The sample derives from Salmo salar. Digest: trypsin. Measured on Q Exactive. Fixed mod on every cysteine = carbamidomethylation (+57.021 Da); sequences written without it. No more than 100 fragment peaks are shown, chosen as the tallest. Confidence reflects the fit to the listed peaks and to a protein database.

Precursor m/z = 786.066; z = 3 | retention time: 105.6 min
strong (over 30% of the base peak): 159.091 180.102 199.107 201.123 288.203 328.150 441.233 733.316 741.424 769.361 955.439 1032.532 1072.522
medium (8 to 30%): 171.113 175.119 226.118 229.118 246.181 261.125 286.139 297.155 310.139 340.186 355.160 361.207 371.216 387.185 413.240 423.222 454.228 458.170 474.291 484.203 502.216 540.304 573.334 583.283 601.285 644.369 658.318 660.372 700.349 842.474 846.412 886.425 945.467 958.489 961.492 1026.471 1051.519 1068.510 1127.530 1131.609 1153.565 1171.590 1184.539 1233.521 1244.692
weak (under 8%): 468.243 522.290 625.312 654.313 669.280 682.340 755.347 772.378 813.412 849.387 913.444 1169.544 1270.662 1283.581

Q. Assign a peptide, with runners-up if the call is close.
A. VEGDTVVADSLVVDDTPAAVDIR
Estimated probability: 99%

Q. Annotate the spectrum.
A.
| m/z | ion |
|---|---|
| 175.119 | y(1) |
| 288.203 | y(2) |
| 573.334 | y(5) |
| 644.369 | y(6) |
| 741.424 | y(7) |
| 371.216 | y(7)²⁺ |
| 842.474 | y(8) |
| 1072.522 | y(10) |
| 1171.590 | y(11) |
| 1270.662 | y(12) |
| 229.118 | b(2) |
| 286.139 | b(3) |
| 502.216 | b(5) |
| 601.285 | b(6) |
| 700.349 | b(7) |
| 484.203 | b(5)-H2O |
| 682.340 | b(7)-H2O |
| 955.439 | b(10)-H2O |
| 1068.510 | b(11)-H2O |
| 201.123 | a(2) |
| 171.113 | internal VA |
| 199.107 | internal TP |
| 387.185 | internal ADSL |
| 454.228 | internal PAAVD |

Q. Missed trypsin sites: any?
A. No missed sites.

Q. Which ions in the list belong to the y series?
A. y1, y2, y5, y6, y7, y8, y10, y11 and y12.

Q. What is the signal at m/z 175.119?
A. The ion y(1) gives the peak at m/z 175.119; it corresponds to the last residue (R), charge 1+.